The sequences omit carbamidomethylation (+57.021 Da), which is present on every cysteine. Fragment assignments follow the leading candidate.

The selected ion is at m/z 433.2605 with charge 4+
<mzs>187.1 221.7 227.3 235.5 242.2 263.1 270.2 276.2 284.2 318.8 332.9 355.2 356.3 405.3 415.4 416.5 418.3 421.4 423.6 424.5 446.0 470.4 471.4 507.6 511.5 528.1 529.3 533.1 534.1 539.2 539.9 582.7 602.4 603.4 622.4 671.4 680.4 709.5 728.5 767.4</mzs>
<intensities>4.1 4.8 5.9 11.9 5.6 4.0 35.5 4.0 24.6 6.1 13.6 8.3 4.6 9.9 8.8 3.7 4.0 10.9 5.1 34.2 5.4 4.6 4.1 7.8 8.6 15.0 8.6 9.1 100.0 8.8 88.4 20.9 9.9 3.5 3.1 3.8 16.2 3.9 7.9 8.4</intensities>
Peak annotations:
y4++	242.2
y6 +PE	709.5
y9++ +PEM	534.1
y10++ +P	582.7
y14+++	539.9
b3++ +LPR[+6.0201]	187.1
b4 +P	470.4
b4++	235.5
b5++ +P	284.2
b6++ +P	332.9
b8++ +PE	446.0
b9++ +M	511.5
b3-H2O or y6++	355.2
Best hit: LPR[+6.0201]PPPPEMPESLK[+4.0251]K[+4.0251]
Estimated confidence: high
Competing matches: none close
Modified residues: a heavy SILAC label on R3, a SILAC label on K14 and a SILAC label on K15; Elemental formula: C72[13C]6H122[2H]8N20O21S; Calculated monoisotopic mass: 1729.0144 Da; Error: -0.8 ppm; Cleavages seen: 8 of 14; Species: Homo sapiens; Measured neutral mass: 1729.013 Da

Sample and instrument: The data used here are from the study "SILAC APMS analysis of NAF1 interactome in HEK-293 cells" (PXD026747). Organism of origin: Homo sapiens. Recorded for this sample: strain: Flp-In T-REx 293; material: cells; time: 3 h induction. Digestion protease: trypsin. The data come from LTQ Orbitrap Elite. The fragment scans are low resolution (about ±0.5 m/z).